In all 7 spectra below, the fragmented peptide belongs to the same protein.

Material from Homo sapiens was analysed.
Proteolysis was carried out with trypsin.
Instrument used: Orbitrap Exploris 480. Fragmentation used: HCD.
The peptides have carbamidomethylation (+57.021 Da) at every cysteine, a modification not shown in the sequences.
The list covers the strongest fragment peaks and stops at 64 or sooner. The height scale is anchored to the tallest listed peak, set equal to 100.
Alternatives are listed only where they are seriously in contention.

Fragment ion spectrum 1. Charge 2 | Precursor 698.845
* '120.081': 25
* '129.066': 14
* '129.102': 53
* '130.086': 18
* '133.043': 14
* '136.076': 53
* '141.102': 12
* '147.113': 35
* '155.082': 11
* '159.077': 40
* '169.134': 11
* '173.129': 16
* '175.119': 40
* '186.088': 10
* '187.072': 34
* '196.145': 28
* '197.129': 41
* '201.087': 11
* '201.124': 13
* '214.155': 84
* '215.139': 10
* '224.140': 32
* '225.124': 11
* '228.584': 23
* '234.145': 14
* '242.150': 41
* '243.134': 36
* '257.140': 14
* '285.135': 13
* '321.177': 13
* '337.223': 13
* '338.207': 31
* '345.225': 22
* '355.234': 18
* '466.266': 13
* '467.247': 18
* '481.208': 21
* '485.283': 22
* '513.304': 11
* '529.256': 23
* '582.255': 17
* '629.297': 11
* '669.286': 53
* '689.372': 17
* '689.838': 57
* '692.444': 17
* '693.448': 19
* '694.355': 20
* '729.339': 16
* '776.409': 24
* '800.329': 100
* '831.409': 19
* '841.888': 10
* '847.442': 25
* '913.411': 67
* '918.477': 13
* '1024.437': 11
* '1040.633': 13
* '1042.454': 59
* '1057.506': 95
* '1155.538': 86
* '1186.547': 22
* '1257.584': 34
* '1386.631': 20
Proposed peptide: QLLEIMSTCSSK (almost certain)
Explained peaks: y(1)-H2O at 129.102 | y(1)-NH3 at 130.086 | imm. C(cam) at 133.043 | y(1) at 147.113 | a(2) at 214.155 | internal LE-CO at 215.139 | b(2)-H2O at 224.140 | b(2)-NH3 at 225.124 | y(2) at 234.145 | b(2) at 242.150 | internal LE at 243.134 | y(3) at 321.177 | b(3)-H2O at 337.223 | b(3)-NH3 at 338.207 | b(3) at 355.234 | b(4)-H2O at 466.266 | b(4)-NH3 at 467.247 | y(4) at 481.208 | y(5) at 582.255 | y(6) at 669.286 | p-H2O^2+ at 689.838 | y(7) at 800.329 | y(8) at 913.411 | y(9)-H2O at 1024.437 | y(9) at 1042.454 | y(10) at 1155.538
Likely interfering peptide: DALDGPAAEAEPEHSFDGLR (3+), giving y(1) at 175.119 | b(2) at 187.072 | y(3) at 345.225 | y(6) at 694.355 | y(7) at 831.409 | y(9) at 1057.506 | y(10) at 1186.547 | y(11) at 1257.584 | y(12) at 1386.631

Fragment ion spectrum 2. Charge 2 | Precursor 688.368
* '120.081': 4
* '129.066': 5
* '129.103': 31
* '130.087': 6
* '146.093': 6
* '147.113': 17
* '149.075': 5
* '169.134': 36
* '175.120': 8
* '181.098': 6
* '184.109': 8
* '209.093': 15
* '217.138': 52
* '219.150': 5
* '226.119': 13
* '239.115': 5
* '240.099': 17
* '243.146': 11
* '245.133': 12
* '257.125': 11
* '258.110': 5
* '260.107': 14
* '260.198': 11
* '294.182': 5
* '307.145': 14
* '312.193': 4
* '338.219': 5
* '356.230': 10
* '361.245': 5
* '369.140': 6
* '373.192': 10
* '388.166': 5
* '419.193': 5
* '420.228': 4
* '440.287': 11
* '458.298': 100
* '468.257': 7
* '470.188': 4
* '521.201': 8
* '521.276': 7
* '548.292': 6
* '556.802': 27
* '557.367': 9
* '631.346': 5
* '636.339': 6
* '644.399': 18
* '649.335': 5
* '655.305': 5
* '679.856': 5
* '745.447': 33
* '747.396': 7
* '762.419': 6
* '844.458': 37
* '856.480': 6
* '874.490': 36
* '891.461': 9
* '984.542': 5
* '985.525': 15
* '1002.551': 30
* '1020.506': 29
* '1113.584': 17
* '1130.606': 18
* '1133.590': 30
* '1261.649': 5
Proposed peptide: NKLEELQTLCK (almost certain)
Explained peaks: y(1)-H2O at 129.103 | y(1)-NH3 at 130.087 | y(1) at 147.113 | b(2)-NH3 at 226.119 | b(2) at 243.146 | y(2) at 307.145 | b(3)-H2O at 338.219 | b(3) at 356.230 | y(3) at 420.228 | y(4) at 521.276 | y(10)^2+ at 631.346 | y(5) at 649.335 | p-NH3^2+ at 679.856 | y(6) at 762.419 | y(7) at 891.461 | y(8) at 1020.506 | y(9) at 1133.590
Likely interfering peptide: IMQQETSVPTLK (2+), giving b(2) at 245.133 | y(2) at 260.198 | y(3) at 361.245 | b(3) at 373.192 | y(4) at 458.298 | y(5) at 557.367 | y(6) at 644.399 | y(7) at 745.447 | y(8) at 874.490 | y(9) at 1002.551 | y(10) at 1130.606 | y(11) at 1261.649

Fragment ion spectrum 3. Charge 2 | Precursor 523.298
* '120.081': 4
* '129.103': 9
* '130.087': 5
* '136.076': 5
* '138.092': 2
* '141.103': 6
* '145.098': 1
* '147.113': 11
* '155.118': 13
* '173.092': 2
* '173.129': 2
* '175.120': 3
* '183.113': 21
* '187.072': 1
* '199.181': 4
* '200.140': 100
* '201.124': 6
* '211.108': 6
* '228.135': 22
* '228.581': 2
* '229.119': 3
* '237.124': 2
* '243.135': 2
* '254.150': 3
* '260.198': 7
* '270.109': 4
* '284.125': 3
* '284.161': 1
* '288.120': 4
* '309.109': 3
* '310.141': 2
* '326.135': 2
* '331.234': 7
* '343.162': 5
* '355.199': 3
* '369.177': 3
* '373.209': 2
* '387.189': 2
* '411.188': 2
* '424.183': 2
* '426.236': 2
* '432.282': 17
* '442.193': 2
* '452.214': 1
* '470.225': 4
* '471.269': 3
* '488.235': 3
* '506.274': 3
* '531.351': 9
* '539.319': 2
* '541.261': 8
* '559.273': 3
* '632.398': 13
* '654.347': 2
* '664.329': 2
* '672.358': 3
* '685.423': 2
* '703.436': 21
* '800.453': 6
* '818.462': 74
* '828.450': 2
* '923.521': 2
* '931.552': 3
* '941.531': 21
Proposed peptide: NLDATVTALK (almost certain)
Explained peaks: y(1)-H2O at 129.103 | y(1)-NH3 at 130.087 | internal AT-CO at 145.098 | y(1) at 147.113 | internal AT at 173.092 | internal TV-CO at 173.129 | internal TV-H2O at 183.113 | internal DA at 187.072 | a(2) at 200.140 | internal TV at 201.124 | b(2)-NH3 at 211.108 | b(2) at 228.135 | internal LD at 229.119 | y(2) at 260.198 | internal DAT-H2O at 270.109 | internal DAT at 288.120 | b(3)-NH3 at 326.135 | y(3) at 331.234 | b(3) at 343.162 | internal ATVT at 373.209 | internal DATV at 387.189 | y(4) at 432.282 | y(5) at 531.351 | y(6) at 632.398 | y(7)-H2O at 685.423 | y(7) at 703.436 | y(8)-H2O at 800.453 | y(8) at 818.462 | y(9) at 931.552

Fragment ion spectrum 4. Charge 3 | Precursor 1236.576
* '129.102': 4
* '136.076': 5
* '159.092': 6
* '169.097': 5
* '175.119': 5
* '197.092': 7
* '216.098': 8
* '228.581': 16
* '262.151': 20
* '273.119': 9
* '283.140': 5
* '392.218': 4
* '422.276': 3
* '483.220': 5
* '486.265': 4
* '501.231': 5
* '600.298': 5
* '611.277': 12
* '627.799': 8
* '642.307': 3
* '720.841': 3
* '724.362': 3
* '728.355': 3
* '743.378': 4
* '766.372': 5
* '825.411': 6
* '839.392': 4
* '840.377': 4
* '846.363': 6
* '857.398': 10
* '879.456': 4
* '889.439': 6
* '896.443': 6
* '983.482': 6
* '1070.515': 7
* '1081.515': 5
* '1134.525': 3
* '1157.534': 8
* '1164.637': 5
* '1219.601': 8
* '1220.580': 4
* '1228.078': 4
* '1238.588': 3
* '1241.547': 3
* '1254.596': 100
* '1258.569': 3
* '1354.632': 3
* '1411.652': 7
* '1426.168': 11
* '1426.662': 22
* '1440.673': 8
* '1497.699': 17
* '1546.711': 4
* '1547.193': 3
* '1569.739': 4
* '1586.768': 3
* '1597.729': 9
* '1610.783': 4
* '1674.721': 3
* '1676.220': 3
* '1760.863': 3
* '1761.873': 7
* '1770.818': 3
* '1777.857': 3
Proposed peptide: SQGLDVQEPPVKDGGDLSDCLGWPSSSATLSFDSR (almost certain)
Explained peaks: imm. W at 159.092 | y(1) at 175.119 | b(2) at 216.098 | y(2) at 262.151 | b(3) at 273.119 | internal PPVK at 422.276 | b(5)-H2O at 483.220 | b(5) at 501.231 | b(6) at 600.298 | y(5) at 611.277 | y(12)^2+ at 627.799 | y(13)^2+ at 720.841 | y(6) at 724.362 | b(7) at 728.355 | y(7) at 825.411 | b(8)-H2O at 839.392 | b(8)-NH3 at 840.377 | b(8) at 857.398 | y(8) at 896.443 | y(9) at 983.482 | y(10) at 1070.515 | b(22)^2+ at 1134.525 | y(11) at 1157.534 | y(12) at 1254.596 | y(27)^2+ at 1426.168 | y(27)^2+ isotope at 1426.662 | y(13) at 1440.673 | y(14) at 1497.699 | y(15) at 1610.783 | y(16) at 1770.818

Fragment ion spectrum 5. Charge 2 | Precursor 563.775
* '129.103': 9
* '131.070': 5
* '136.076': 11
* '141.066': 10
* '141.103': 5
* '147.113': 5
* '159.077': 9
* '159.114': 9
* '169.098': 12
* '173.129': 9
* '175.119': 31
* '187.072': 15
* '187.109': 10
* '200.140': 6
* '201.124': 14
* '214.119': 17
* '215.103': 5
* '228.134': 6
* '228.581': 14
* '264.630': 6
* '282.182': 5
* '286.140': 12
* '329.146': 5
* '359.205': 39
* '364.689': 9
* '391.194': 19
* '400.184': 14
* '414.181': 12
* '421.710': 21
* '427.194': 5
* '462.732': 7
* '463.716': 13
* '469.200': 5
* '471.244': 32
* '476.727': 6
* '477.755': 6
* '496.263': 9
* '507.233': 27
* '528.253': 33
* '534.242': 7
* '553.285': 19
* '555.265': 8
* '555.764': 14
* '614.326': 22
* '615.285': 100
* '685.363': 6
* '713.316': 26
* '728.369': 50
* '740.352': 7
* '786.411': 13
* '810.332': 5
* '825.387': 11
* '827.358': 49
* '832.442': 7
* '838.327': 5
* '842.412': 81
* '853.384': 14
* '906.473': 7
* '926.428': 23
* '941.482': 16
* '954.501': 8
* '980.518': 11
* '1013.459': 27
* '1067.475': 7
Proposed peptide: ISVNCGHPSR (almost certain)
Explained peaks: a(2) at 173.129 | y(1) at 175.119 | b(2) at 201.124 | b(3)-H2O at 282.182 | y(3) at 359.205 | y(7)^2+ at 414.181 | y(8)^2+ at 463.716 | y(4) at 496.263 | y(9)^2+ at 507.233 | y(5) at 553.285 | p-NH3^2+ at 555.265 | y(6) at 713.316 | y(7)-NH3 at 810.332 | y(7) at 827.358 | y(8) at 926.428 | y(9) at 1013.459

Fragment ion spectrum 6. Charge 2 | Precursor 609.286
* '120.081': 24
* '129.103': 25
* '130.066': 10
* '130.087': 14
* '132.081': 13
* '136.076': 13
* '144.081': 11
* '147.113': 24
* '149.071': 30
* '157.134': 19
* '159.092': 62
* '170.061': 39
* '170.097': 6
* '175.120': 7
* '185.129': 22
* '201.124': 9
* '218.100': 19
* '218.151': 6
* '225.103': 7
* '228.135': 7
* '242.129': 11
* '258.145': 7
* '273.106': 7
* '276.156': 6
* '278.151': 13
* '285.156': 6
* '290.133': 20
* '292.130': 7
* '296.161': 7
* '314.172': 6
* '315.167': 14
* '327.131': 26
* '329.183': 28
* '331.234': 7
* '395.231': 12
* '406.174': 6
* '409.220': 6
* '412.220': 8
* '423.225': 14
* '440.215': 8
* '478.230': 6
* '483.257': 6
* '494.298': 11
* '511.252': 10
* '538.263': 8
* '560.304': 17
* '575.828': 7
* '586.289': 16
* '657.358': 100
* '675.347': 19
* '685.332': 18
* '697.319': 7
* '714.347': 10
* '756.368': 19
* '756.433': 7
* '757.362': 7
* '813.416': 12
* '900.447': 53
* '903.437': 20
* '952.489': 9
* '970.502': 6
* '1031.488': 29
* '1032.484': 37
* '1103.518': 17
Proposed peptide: WMSVQYFEK (almost certain)
Explained peaks: imm. F at 120.081 | y(1)-H2O at 129.103 | y(1)-NH3 at 130.087 | imm. Y at 136.076 | y(1) at 147.113 | imm. W at 159.092 | y(2)-H2O at 258.145 | y(2) at 276.156 | a(2) at 290.133 | internal SVQ at 315.167 | y(3) at 423.225 | internal SVQY at 478.230 | internal VQYF at 538.263 | y(4) at 586.289 | y(5)-NH3 at 697.319 | y(5) at 714.347 | y(6) at 813.416 | y(7) at 900.447 | y(8) at 1031.488 | y(8) isotope at 1032.484

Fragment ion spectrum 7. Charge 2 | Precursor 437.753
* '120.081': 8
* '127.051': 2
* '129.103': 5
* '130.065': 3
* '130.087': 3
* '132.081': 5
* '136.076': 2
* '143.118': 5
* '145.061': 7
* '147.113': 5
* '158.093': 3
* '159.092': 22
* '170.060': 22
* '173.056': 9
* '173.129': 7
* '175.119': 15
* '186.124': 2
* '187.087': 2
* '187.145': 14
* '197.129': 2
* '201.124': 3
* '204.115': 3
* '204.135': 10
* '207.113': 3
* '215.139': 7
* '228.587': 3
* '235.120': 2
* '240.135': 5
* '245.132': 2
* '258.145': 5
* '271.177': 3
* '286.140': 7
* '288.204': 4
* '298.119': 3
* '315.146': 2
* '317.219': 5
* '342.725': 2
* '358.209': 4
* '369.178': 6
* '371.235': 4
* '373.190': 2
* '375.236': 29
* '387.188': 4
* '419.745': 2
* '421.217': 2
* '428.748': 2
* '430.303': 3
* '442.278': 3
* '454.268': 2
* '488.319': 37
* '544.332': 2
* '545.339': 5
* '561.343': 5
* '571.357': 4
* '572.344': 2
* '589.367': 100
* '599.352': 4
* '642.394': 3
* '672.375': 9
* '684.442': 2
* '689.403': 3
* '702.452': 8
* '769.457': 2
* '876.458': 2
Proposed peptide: DGLTLSLR (almost certain)
Explained peaks: a(2) at 145.061 | y(1)-NH3 at 158.093 | b(2) at 173.056 | internal LS-CO at 173.129 | y(1) at 175.119 | internal LT-CO at 187.145 | internal LT-H2O at 197.129 | internal LS at 201.124 | internal LT at 215.139 | a(3) at 258.145 | y(2)-NH3 at 271.177 | b(3) at 286.140 | y(2) at 288.204 | y(6)-H2O^2+ at 342.725 | y(3)-NH3 at 358.209 | b(4)-H2O at 369.178 | y(7)-H2O^2+ at 371.235 | y(3) at 375.236 | b(4) at 387.188 | p-H2O^2+ at 428.748 | y(4) at 488.319 | y(5)-H2O at 571.357 | y(5)-NH3 at 572.344 | y(5) at 589.367 | y(6)-H2O at 684.442 | y(6) at 702.452
Likely interfering peptide: WQMLIGK (2+), giving y(1) at 147.113 | y(2) at 204.135 | b(2) at 315.146 | y(3) at 317.219 | y(4) at 430.303 | y(5) at 561.343 | y(6) at 689.403

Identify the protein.
Centrosomal protein of 152 kDa (CEP152, O94986).